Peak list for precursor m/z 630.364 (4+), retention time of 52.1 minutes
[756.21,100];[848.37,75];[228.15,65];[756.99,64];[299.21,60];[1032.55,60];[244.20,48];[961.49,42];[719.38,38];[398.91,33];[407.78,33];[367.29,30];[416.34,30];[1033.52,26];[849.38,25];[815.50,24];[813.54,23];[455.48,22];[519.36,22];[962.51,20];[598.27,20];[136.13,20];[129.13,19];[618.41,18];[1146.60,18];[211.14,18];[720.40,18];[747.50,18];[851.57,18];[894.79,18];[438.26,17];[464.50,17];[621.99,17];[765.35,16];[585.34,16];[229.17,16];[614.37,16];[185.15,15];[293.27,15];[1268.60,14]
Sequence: RALGVTTGILPWN(+0.98)FPFFLIARK, favoured, 75%
Observed mass: 2517.427 Da
Fragment ions:
129.13  a_1 or y_1-H2O
211.14  b_2-NH3
228.15  b_2
244.20  y_4++
598.27  b_6
747.50  y_6
756.21  b_8
851.57  b_9-H2O
961.49  y_16++
1146.60  y_20++

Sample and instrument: Proteins were subjected to digestion with trypsin. The peptide ions were fragmented by HCD; the mass spectrometer was Orbitrap Fusion. Fragment m/z values are accurate only to about 0.5.